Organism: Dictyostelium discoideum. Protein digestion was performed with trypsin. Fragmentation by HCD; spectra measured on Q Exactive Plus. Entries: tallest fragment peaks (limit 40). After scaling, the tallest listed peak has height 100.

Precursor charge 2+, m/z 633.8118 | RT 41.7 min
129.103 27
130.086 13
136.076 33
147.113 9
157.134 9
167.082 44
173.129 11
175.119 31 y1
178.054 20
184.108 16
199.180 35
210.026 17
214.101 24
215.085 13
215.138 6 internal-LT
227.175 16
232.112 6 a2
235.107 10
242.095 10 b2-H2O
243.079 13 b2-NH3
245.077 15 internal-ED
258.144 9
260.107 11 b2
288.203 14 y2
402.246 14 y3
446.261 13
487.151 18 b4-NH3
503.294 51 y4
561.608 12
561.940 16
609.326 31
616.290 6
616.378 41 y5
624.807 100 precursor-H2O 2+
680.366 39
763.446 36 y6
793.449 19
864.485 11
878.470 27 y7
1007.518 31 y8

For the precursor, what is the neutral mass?
With 1.00728 as the proton mass, (m/z − 1.00728) × 2 = 1265.609 Da.

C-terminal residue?
R, that is, arginine.

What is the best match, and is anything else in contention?
QMEDFLTNLR
Confidence: confident, 99%
Alternative assignments: none in contention

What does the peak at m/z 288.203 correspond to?
The ion y2 accounts for m/z 288.203: the last 2 residues (LR), charge 1+.

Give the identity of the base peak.
The signal at m/z 624.807 is annotated precursor-H2O 2+: the whole peptide after loss of water.

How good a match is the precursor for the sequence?
Calc. m/z 633.8110, error +1.3 ppm.